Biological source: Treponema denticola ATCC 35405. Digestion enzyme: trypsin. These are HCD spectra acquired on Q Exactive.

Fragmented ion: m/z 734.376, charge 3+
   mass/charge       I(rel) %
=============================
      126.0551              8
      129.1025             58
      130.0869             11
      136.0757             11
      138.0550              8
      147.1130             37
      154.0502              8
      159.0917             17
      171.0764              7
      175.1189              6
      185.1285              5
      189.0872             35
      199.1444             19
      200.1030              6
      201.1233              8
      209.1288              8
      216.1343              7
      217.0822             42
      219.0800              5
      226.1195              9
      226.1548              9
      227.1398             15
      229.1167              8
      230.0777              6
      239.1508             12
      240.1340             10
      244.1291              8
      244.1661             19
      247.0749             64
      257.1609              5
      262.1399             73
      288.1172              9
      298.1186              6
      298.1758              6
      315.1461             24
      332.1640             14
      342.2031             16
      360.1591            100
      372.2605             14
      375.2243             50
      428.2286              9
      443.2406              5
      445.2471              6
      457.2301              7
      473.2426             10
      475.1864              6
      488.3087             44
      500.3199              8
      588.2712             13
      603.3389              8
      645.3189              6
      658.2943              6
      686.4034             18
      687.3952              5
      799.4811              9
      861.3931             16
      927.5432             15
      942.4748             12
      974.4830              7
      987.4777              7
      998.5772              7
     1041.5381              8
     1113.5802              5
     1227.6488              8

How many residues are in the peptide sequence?
The peptide has 20 residues.

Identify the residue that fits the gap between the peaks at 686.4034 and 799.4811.
A gap of 113.0777 fits leucine or isoleucine (L/I), residue mass 113.0841.

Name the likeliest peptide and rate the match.
1) SEASKTEQINDAGAIWQKPK	99%

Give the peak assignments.
147.11: y1 +K
244.17: y2 +P
372.26: y3 +K
500.32: y4 +Q
686.40: y5 +W
799.48: y6 +I
927.54: y8 +GA
998.58: y9 +A
1227.65: y11 +ND
217.08: b2 +SE
288.12: b3 +A
861.39: b8
974.48: b9 +I
129.10: y1-H2O
130.09: y1-NH3
226.15: y2-H2O
227.14: y2-NH3
189.09: a2
200.10: AGA internal
428.23: IWQ internal
443.24: WQK internal
159.09: immonium W

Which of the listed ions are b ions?
b2, b3, b8 and b9.

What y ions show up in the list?
y1, y2, y3, y4, y5, y6, y8, y9 and y11.